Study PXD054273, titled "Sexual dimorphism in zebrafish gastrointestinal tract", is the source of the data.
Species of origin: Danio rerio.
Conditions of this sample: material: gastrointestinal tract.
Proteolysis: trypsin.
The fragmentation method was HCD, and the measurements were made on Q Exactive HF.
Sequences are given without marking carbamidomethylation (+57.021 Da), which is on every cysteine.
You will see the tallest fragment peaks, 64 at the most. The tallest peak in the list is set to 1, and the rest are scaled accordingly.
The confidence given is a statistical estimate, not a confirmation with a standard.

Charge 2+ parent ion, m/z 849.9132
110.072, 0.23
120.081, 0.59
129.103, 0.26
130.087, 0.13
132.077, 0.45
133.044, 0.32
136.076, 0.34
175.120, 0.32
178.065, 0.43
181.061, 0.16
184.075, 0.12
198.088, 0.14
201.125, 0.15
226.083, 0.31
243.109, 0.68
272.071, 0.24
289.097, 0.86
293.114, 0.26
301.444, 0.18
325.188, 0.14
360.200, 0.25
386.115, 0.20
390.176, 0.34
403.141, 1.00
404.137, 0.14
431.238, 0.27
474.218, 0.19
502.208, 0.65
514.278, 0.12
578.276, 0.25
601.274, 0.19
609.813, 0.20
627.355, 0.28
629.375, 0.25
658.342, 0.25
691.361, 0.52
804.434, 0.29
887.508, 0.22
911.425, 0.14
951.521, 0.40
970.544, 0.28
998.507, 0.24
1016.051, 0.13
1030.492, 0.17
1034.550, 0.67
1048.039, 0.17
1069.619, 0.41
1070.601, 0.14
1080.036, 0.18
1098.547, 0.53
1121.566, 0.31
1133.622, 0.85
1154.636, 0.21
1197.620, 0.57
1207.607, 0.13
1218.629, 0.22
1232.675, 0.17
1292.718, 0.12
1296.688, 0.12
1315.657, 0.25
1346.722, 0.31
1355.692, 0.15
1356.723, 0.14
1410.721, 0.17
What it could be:
1. CQNVVM[+15.9949]FILM[+15.9949]AGQR | 99%
Modified residues: oxidation on M6 and oxidation on M10 | Monoisotopic mass: 1697.8052 Da | Mass error: +3.9 ppm | Bonds covered: 11 of 13
Matched peaks:
* 403.141 = b3
* 289.097 = b2
* 1133.622 = y10-CH4SO
* 243.109 = int. QN
* 1034.550 = y9-CH4SO
* 502.208 = b4
* 120.081 = imm F
* 1197.620 = y10
* 1098.547 = y9
* 691.361 = y6
* 951.521 = y8
* 175.120 = y1
* 133.044 = a1
* 1121.566 = b9
* 804.434 = y7
* 431.238 = y4
* 360.200 = y3
* 578.276 = y5
* 272.071 = b2-NH3
* 887.508 = y8-CH4SO
* 386.115 = b3-NH3
* 601.274 = b5
* 474.218 = a4
* 1410.721 = y12
* 514.278 = y5-CH4SO
* 1296.688 = y11